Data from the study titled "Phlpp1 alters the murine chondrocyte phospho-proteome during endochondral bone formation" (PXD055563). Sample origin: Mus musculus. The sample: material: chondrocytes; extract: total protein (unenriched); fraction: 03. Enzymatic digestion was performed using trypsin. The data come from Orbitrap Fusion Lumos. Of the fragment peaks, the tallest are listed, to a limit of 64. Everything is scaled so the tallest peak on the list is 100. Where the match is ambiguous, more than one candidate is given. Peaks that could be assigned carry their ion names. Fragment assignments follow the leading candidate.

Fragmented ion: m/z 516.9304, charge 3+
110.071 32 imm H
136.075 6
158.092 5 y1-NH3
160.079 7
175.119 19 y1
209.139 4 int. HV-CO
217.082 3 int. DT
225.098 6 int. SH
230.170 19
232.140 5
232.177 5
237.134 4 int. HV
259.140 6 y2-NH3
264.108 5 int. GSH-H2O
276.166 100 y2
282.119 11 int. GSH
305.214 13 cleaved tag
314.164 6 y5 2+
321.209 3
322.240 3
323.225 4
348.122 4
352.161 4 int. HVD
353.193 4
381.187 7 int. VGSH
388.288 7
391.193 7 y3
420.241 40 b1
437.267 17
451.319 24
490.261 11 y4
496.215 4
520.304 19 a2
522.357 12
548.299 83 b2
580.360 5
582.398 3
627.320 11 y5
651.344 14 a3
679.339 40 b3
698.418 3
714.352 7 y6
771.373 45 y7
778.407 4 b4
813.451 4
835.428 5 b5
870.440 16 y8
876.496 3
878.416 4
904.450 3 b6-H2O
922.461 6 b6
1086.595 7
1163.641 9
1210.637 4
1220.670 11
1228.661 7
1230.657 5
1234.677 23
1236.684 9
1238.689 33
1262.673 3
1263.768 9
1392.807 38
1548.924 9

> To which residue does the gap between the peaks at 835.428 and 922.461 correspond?
Difference 87.033, in line with serine (S) (residue mass 87.032).

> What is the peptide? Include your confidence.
{"(+304.21)-DQMVGSHVDTR": 0.99}

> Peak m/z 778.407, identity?
Peak m/z 778.407 -> b4: the first 4 residues (DQMV), charge 1+.

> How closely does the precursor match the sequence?
We calculate m/z 516.9302, so the error is +0.4 ppm.